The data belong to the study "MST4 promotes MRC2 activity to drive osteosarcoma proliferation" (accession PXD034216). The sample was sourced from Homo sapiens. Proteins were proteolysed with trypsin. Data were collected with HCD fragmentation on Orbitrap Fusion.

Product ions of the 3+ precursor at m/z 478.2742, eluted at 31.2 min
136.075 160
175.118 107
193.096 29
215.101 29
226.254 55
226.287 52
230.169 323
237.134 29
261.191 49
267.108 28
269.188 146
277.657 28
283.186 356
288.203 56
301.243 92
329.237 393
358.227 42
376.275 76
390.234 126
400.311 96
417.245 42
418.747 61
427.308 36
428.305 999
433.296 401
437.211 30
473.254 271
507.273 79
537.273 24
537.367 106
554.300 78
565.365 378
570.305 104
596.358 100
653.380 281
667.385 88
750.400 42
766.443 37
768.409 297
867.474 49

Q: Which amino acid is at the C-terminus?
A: The residue is arginine (R).

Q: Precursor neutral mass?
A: Applying (m/z − 1.00728) × 3 yields 1431.801 Da.

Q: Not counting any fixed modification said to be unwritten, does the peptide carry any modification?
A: Affirmative: a TMT 6/10/11-plex tag on the N-terminus.

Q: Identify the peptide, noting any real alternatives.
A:
1. (+229.16)-QDPPVIHELR (0.99)

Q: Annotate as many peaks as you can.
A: 175.118 [y1]; 230.169 [tag ion]; 277.657 [y4²⁺]; 288.203 [y2]; 358.227 [b1]; 417.245 [y3]; 473.254 [b2]; 537.273 [y4-NH3]; 554.300 [y4]; 570.305 [b3]; 667.385 [y5]

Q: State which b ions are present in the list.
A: b1, b2 and b3.

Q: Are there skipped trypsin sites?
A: The peptide contains none.